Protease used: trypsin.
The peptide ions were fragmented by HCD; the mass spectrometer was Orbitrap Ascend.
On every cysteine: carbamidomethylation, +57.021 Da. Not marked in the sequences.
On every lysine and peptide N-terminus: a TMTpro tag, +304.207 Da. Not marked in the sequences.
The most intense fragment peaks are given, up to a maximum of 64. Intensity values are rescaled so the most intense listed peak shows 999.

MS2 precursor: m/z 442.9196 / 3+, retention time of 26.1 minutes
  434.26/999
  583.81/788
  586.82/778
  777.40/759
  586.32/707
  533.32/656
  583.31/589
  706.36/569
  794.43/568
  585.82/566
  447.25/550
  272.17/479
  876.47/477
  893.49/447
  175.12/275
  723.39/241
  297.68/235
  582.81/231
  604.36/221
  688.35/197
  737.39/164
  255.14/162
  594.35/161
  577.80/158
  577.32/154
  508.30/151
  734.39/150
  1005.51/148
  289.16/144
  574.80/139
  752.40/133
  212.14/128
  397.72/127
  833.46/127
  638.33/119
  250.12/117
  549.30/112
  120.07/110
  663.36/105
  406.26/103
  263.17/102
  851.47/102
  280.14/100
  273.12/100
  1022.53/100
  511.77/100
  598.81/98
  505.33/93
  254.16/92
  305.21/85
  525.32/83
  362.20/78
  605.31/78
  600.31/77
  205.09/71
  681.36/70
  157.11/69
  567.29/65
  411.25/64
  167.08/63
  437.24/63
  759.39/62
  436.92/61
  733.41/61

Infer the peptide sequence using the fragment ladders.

The precursor has m/z 442.9196 and charge 3+, which gives a neutral mass of 1325.737 Da.

Starting from water plus a proton (19.018), the y series reads from the C-terminus:
y1 175.12: +156.10 = R
y2 272.17: +97.05 = P
y4 525.32: +253.15 = a gap that could be P + R
y5 594.35: +69.03 = S(-18.01)
y6 723.39: +129.04 = E
y7 794.43: +71.04 = A
y8 893.49: +99.06 = V
Final y -> MH+: 433.25 = E with the terminal +304.21

b ladder as read from the N-terminus, with a proton (1.007) as the base:
b1 434.26: +433.25 = E with the terminal +304.21
b2 533.32: +99.06 = V
b3 604.36: +71.04 = A
b4 733.41: +129.05 = E

Partial sequence: EVAES[-18.0106]<gap 253.15>PR.

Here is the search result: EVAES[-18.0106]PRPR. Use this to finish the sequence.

253.15 Da is PR, whose residues add up to 253.154.
Calculated mass 1325.738 Da; observed 1325.737 Da.

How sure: 0.90
Explained peaks:
157.11	y1-18
167.08	internal S[-18.0106]P
175.12	y1
254.16	y2-18
255.14	y2-17
263.17	y4^2
272.17	y2
289.16	y5-17^2
297.68	y5^2
305.21	tag ion
362.20	y6^2
397.72	y7^2
406.26	a1
411.25	y3-17
434.26	b1
436.92	p-18^3
437.24	p-17^3
447.25	y8^2
505.33	a2
508.30	y4-17
525.32	y4
533.32	b2
577.32	y5-17
594.35	y5
604.36	b3
706.36	y6-17
723.39	y6
733.41	b4
777.40	y7-17
794.43	y7
876.47	y8-17
893.49	y8